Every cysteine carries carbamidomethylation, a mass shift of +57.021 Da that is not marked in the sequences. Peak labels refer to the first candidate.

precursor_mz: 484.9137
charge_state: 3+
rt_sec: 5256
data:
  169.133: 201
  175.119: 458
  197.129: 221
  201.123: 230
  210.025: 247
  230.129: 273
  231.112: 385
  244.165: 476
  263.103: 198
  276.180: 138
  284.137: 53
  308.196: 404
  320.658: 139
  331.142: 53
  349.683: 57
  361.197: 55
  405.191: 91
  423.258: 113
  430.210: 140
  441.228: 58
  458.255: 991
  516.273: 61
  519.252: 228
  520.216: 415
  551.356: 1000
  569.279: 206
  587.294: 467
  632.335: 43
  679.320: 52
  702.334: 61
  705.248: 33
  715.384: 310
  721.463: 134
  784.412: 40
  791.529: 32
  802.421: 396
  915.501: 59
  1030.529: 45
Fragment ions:
- 175.119: y1
- 361.197: y2
- 458.255: y3
- 587.294: y4
- 715.384: y5
- 802.421: y6
- 915.501: y7
- 1030.529: y8
- 441.228: y3-NH3
- 569.279: y4-H2O
- 349.683: y5-NH3++
- 784.412: y6-H2O
- 405.191: b3-H2O
- 520.216: b4-H2O
- 201.123: internal-LS
- 263.103: internal-FD
- 284.137: internal-PW
Candidates, best first:
- QFFDLSKEPWR [very strong, 99%]
Molecular formula: C69H97N17O18
Theoretical neutral mass: 1451.7197 Da
Bonds covered: 8 of 10
Protein: Uncharacterized protein (LOC106570873, A0ABM3CXL7)
Position in protein: 1245-1255
Residues whose order the peaks leave open: Q1-F3

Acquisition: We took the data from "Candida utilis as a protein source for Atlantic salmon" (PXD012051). Taxonomy: Salmo salar. For digestion, trypsin was used. Measurements were performed with Q Exactive as the instrument.